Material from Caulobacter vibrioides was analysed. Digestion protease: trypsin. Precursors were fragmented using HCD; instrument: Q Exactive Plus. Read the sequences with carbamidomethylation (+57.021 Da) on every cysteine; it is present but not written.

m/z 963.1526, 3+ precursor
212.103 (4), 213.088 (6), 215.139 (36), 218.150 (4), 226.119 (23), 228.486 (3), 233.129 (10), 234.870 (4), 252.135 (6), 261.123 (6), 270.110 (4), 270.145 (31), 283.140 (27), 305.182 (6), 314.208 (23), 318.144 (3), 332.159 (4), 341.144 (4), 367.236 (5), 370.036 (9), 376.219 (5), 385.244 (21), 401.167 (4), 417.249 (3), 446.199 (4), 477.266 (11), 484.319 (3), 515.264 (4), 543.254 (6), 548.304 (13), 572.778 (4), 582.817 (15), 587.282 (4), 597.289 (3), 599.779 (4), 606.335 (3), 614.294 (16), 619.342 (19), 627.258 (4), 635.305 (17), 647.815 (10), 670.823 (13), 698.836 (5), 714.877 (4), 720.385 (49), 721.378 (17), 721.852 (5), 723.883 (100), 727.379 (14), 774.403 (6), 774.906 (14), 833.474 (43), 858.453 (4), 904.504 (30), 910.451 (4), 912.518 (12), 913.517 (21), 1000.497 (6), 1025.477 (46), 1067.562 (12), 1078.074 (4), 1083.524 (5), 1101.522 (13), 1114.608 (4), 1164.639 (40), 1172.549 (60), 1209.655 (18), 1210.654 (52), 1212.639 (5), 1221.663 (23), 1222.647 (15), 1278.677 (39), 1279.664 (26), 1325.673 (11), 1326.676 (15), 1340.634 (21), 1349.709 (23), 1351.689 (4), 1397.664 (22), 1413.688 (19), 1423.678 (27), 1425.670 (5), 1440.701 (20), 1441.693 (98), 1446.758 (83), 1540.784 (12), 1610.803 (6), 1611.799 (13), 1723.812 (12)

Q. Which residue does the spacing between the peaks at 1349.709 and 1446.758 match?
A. gap=97.049; residue=proline (P); residue mass=97.053

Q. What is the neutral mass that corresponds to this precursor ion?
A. A neutral mass of 2886.436 Da follows from (m/z − 1.00728) × 3.

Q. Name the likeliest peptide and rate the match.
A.
- AGPDGAWRVDFPATPAGGPYAITAATASAK 99%

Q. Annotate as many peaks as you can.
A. 212.103 = internal-GGP | 213.088 = internal-PD | 215.139 = internal-IT | 218.150 = y2 | 226.119 = b3 | 233.129 = internal-PY-CO | 252.135 = internal-PAT-H2O | 261.123 = internal-PY | 270.110 = internal-GPD | 270.145 = internal-PAT | 283.140 = internal-PAGG | 305.182 = y3 | 318.144 = internal-GPY | 332.159 = internal-PYA | 341.144 = b4 | 376.219 = y4 | 477.266 = y5 | 543.254 = internal-PAGGPY | 548.304 = y6 | 582.817 = y12 2+ | 619.342 = y7 | 635.305 = b12 2+ | 670.823 = b13 2+ | 714.877 = y16-H2O 2+ | 720.385 = y8 | 723.883 = y16 2+ | 774.403 = y17 2+ | 833.474 = y9 | 858.453 = y19 2+ | 904.504 = y10 | 910.451 = b9 | 1025.477 = b10 | 1067.562 = y11 | 1164.639 = y12 | 1172.549 = b11 | 1221.663 = y13 | 1278.677 = y14 | 1340.634 = b13 | 1349.709 = y15 | 1413.688 = a14 | 1423.678 = b14-H2O | 1441.693 = b14 | 1446.758 = y16 | 1723.812 = b18

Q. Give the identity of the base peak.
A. Ion y16 2+ is the peak at m/z 723.883: the last 16 residues (PAGGPYAITAATASAK), charge 2+.

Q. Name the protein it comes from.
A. Sialic acid-specific 9-O-acetylesterase (CCNA_03151, A0A0H3CCH7), residues 64 to 93.